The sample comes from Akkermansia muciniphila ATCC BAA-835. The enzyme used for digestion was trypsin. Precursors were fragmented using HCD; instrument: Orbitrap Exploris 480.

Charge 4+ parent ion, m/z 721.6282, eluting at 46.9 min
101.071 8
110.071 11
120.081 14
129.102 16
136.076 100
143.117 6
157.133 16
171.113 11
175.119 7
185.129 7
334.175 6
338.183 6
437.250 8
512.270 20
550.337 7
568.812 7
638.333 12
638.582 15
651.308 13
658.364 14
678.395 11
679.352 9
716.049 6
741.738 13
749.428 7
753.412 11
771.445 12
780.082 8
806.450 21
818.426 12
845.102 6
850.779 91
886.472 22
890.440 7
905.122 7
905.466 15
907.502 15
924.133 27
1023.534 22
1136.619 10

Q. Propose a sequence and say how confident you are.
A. LGYPDDLRDYGIGAQILHDLGANQLR (confidence 0.99)

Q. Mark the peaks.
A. 101.071 is immonium Q; 110.071 is immonium H; 136.076 is immonium Y; 143.117 is a2+; 171.113 is b2+; 175.119 is y1+; 334.175 is b3+; 512.270 is y9++; 568.812 is y10++; 638.333 is y23++++; 638.582 is y23++++ isotope; 658.364 is y6+; 741.738 is y20+++; 753.412 is y14++; 771.445 is y7+; 780.082 is y21+++; 818.426 is y22+++; 850.779 is y23+++; 886.472 is y8+; 905.122 is y24+++; 924.133 is y25+++; 1023.534 is y9+; 1136.619 is y10+